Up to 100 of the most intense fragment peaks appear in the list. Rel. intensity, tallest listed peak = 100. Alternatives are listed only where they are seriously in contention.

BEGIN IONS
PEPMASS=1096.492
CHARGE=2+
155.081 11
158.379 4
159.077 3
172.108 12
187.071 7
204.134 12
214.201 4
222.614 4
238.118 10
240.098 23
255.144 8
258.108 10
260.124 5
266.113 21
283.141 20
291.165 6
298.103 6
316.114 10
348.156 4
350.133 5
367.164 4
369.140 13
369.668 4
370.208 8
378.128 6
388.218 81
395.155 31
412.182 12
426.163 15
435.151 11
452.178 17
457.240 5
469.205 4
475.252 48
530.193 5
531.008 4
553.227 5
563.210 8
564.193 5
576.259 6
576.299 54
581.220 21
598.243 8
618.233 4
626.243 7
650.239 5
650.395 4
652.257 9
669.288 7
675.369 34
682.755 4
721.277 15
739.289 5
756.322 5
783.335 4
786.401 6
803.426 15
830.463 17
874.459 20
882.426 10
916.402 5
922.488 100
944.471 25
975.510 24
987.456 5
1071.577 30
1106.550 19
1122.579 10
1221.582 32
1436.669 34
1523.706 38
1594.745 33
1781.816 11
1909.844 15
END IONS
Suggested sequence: (+26.02)-QQEGEASSQDMTAQVTSPSGK, probability 80%
Observed mass: 2190.969 Da
Peak assignments:
- 155.081: b1
- 159.077: internal AS
- 187.071: internal EG
- 204.134: y2
- 240.098: internal QE-H2O
- 255.144: a2
- 258.108: internal QE
- 266.113: b2-NH3
- 283.141: b2
- 291.165: y3
- 298.103: internal EGE-H2O
- 316.114: internal EGE
- 370.208: y4-H2O
- 388.218: y4
- 395.155: b3-NH3
- 412.182: b3
- 452.178: b4-NH3
- 457.240: y5-H2O
- 469.205: b4
- 475.252: y5
- 576.299: y6
- 581.220: b5-NH3
- 598.243: b5
- 652.257: b6-NH3
- 669.288: b6
- 675.369: y7
- 739.289: b7-NH3
- 756.322: b7
- 786.401: y8-NH3
- 803.426: y8
- 874.459: y9
- 975.510: y10
- 1106.550: y11
- 1221.582: y12
- 1436.669: y14
- 1523.706: y15
- 1594.745: y16
- 1909.844: y19

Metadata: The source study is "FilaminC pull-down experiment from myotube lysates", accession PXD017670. Organisms in this study: Homo sapiens and Mus musculus. Digested with trypsin. MS/MS acquired on Q Exactive. The peak lists were processed by MaxQuant, which moves fragments of known charge to their 1+ m/z.